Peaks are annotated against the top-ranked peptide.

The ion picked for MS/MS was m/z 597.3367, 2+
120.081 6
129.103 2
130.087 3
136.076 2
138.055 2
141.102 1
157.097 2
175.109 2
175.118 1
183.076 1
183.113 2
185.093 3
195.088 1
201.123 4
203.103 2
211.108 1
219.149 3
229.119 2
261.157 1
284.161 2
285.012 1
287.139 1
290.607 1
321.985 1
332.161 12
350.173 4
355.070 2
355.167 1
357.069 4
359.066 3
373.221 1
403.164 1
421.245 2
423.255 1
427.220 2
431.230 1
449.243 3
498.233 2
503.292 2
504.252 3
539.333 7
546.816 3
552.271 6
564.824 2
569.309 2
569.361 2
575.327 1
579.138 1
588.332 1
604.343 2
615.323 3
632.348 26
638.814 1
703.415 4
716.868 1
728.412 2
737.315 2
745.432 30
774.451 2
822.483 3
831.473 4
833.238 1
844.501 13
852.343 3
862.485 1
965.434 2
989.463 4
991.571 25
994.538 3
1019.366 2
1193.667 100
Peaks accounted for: 1193.667 is precursor, 745.432 is y7, 632.348 is y6, 991.571 is y9, 844.501 is y8, 332.161 is b3-H2O, 120.081 is imm F, 350.173 is b3, 185.093 is b2-H2O, 130.087 is y1-NH3, 449.243 is b4, 615.323 is y6-NH3, 546.816 is y10++, 129.103 is y1-H2O, 203.103 is b2, 175.109 is a2, 728.412 is y7-NH3, 421.245 is a4, 431.230 is b4-H2O, 373.221 is y7++, 862.485 is b8, 575.327 is y5, 588.332 is precursor-H2O++, 261.157 is y2
Ranking: {"TTFVLGSRANK": "near certain"}
Calculated monoisotopic mass: 1192.6564 Da | Precursor error: +2.0 ppm | Intensity explained: 70% | Backbone bonds with an ion: 8 of 10 | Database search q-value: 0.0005 | Protein's organism: Homo sapiens | Order taken from the database: S7-R8, N10-K11

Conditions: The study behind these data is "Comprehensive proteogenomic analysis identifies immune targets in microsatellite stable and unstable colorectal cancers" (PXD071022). Sampled organism(s): Homo sapiens. The sample: material: primary tumor tissue (colon); clinical group: colorectal adenocarcinoma; extract: HLA class I peptides (W6/32 immunoprecipitation). Peptides analyzed as is, no protease digest. Instrument = Orbitrap Ascend.